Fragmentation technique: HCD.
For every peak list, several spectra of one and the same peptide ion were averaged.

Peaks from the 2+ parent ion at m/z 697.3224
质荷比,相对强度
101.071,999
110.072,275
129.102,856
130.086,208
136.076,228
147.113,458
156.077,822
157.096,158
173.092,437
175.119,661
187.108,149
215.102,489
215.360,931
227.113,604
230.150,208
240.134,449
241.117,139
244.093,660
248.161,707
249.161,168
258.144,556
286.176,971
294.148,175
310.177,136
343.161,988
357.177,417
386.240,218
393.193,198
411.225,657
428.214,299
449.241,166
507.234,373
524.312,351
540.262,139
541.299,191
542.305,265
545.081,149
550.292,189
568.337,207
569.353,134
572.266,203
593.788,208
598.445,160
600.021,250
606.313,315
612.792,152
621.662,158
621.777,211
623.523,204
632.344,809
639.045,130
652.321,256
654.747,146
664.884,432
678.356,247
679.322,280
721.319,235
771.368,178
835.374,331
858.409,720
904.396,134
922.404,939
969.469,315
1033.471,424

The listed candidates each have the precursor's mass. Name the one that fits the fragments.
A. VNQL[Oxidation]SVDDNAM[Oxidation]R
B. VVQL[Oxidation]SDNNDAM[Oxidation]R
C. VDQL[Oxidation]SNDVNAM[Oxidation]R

C
The number of matched b and y ions is 3 for A, 2 for B and 7 for C.

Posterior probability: 99%
Identified fragments: immonium Q 101.071, y1 175.119, a2 187.108, b2 215.102, b3 343.161, y3 393.193, y4 507.234, y5-CH4SO 542.305, y7-CH4SO 771.368, y7 835.374, y8-CH4SO 858.409, y8-H2O 904.396, y8 922.404, y9-H2O 1033.471